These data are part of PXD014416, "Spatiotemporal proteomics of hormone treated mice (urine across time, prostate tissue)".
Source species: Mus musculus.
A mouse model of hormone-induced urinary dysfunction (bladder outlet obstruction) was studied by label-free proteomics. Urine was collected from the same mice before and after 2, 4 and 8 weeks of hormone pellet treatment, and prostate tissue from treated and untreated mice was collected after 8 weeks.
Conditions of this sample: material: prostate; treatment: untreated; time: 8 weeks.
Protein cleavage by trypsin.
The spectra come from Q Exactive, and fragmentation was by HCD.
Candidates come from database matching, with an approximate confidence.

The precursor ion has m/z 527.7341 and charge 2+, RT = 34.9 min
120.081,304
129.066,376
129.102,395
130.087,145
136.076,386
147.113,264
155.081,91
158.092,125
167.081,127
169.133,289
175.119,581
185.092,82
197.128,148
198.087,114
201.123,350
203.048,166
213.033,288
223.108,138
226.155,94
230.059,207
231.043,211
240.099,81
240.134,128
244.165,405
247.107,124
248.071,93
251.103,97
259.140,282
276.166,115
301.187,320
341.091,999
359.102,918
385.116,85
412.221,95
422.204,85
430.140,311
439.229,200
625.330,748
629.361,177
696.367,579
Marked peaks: 175.119 y1 +R, 276.166 y2 +T, 439.229 y3 +Y, 625.330 y5 +VS, 696.367 y6 +A, 248.071 b2 +C[Carbamidomethyl]S, 359.102 b3 +Q[Ammonia-loss], 430.140 b4 +A, 158.092 y1-NH3, 259.140 y2-NH3, 422.204 y3-NH3, 230.059 b2-H2O, 341.091 b3-H2O, 223.108 int. SY-CO, 251.103 int. SY, 136.076 imm. Y
Candidates, best first:
- C[Carbamidomethyl]SQ[Ammonia-loss]AVSYTR (75%)
- none of these (25%)
Precursor neutral mass: 1053.454 Da